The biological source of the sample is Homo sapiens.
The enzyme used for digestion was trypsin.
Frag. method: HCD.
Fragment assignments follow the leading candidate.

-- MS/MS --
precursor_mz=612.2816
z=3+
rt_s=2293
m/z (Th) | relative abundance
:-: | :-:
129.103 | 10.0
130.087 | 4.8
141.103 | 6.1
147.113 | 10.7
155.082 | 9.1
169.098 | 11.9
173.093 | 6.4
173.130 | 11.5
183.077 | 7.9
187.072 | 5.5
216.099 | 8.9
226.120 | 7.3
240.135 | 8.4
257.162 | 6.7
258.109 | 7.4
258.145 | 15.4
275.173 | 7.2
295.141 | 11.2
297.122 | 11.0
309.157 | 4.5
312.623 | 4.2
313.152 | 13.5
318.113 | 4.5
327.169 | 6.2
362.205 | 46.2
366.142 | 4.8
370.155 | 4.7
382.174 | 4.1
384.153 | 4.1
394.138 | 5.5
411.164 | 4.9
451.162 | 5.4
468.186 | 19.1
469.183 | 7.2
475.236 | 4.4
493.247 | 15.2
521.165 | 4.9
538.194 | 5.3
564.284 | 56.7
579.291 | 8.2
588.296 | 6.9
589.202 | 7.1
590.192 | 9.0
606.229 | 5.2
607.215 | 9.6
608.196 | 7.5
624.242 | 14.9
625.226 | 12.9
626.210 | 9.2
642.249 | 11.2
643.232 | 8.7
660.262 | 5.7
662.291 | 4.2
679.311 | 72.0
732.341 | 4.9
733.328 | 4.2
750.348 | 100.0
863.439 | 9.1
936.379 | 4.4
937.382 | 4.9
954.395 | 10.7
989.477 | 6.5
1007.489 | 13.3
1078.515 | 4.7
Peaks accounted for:
147.113: y1 +K
275.173: y2 +Q
362.205: y3 +S
493.247: y4 +M
564.284: y5 +A
679.311: y6 +D
750.348: y7 +A
863.439: y8 +L
1007.489: y10 +GS
588.296: y12 2+ +PA
660.262: b7
129.103: y1-H2O
130.087: y1-NH3
257.162: y2-H2O
258.145: y2-NH3
475.236: y4-H2O
662.291: y6-NH3
732.341: y7-H2O
733.328: y7-NH3
989.477: y10-H2O
579.291: y12-H2O 2+
183.077: b2-H2O
297.122: b3-H2O
411.164: b4-H2O
468.186: b5-H2O
642.249: b7-H2O
643.232: b7-NH3
954.395: b11-H2O
173.093: a2
141.103: internal-PA-CO
169.098: internal-PA
187.072: internal-AD
216.099: internal-SQ
226.120: internal-PAG
258.109: internal-ADA
313.152: internal-SPAG
318.113: internal-DAM
Match: EANNGSSPAGSLADAMSQK (near certain, 99%)
Calculated monoisotopic mass: 1833.8163 Da
Precursor mass error: +3.6 ppm
Explained intensity: 75%
Cleavages seen: 10 of 18
Source protein: Signal transducer and activator of transcription 5B (STAT5B, P51692)
Position in protein: 122-140
Protein's organism: Homo sapiens
Residues whose order the peaks leave open: E1-S7, P8-A9, G10-S11